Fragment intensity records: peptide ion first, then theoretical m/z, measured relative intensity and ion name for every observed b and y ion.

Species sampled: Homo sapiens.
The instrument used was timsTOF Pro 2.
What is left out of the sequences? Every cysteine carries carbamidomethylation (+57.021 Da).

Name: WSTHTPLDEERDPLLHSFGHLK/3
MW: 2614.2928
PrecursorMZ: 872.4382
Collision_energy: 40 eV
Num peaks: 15
454.28 450 y4
512.23 55 b4
601.35 609 y5
613.27 565 b5
688.38 999 y6
710.33 230 b6
734.33 494 b12 2+
774.92 917 y13 2+
825.44 428 y7
839.44 796 y14 2+
938.44 752 b8
938.52 318 y8
1002.02 593 y17 2+
1148.66 527 y10
1171.60 461 y20 2+

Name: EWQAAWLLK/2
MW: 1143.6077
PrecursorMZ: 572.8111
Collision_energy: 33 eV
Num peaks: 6
316.13 559 b2
373.28 999 y3
559.36 203 y4
630.40 524 y5
701.43 726 y6
829.49 335 y7

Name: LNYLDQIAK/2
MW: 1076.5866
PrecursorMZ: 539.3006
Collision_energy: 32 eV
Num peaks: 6
228.13 955 b2
459.29 999 y4
687.40 408 y6
850.47 328 y7
860.45 722 b7
964.51 401 y8

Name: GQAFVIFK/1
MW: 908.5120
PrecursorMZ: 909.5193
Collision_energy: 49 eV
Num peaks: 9
294.18 634 y2
404.19 999 b4
407.27 563 y3
503.26 730 b5
506.33 679 y4
616.35 878 b6
653.40 493 y5
724.44 743 y6
763.41 819 b7

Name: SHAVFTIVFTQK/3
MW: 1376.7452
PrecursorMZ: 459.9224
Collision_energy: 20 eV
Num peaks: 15
262.15 244 y4 2+
275.17 173 y2
296.14 198 b3
311.68 216 y5 2+
322.16 266 b6 2+
376.22 178 y3
523.29 999 y4
542.27 272 b5
622.36 466 y5
643.32 335 b6
735.44 287 y6
756.40 276 b7
836.49 119 y7
855.47 107 b8
983.56 122 y8